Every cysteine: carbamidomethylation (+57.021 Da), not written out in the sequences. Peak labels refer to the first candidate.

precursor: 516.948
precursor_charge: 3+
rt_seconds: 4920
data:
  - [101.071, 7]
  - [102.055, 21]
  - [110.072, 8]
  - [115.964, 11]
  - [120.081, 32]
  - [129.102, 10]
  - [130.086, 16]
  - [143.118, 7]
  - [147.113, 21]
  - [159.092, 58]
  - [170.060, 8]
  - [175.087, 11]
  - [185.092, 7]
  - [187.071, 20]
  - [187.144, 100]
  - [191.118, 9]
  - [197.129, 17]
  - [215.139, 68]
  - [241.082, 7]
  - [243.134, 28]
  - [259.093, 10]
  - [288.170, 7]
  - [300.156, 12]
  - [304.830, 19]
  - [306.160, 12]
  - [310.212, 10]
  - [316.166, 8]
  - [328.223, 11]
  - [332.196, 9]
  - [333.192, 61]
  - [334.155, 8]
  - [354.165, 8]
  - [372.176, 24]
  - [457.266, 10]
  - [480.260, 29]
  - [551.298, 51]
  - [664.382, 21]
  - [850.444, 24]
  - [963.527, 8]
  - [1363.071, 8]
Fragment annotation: y1+ +K at 147.113, y2+ +W at 333.192, y3+ +F at 480.260, y4+ +A at 551.298, y5+ +I at 664.382, y7+ +GE at 850.444, y8+ +L at 963.527, b2+ +TI at 215.139, b3+ +L at 328.223, b4+ +E at 457.266, y1-H2O+ at 129.102, y1-NH3+ at 130.086, y2-NH3+ at 316.166, b2-H2O+ at 197.129, b3-H2O+ at 310.212, a2+ at 187.144, internal GE at 187.071, internal EE-H2O at 241.082, internal LE at 243.134, internal EE at 259.093, internal ELG at 300.156, internal FW-CO at 306.160, internal IAF at 332.196, internal FW at 334.155, internal LEE-H2O at 354.165, internal LEE at 372.176, imm(E) at 102.055, imm(F) at 120.081, imm(W) at 159.092
Match: TILEELGEIAFWK (confidence 99%)
Molecular formula: C74H113N15O21 | Calculated monoisotopic mass: 1547.8235 Da | Explained intensity: 87% | Taxon: Escherichia coli | Observed mass: 1547.822 Da | Order taken from the database: T1-I2, G7-E8

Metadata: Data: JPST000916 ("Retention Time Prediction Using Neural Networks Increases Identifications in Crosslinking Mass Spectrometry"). Derived from Escherichia coli. Experimental condition: strain: K-12 BW25113; material: cell lysate (soluble high molecular weight proteome); treatment: crosslinked with disuccinimidyl suberate; extract: SEC fractions pooled, SCX and hSAX fractionation; fraction: SCX 18, hSAX 10. Proteolytic enzyme: trypsin. Acquired on Q Exactive.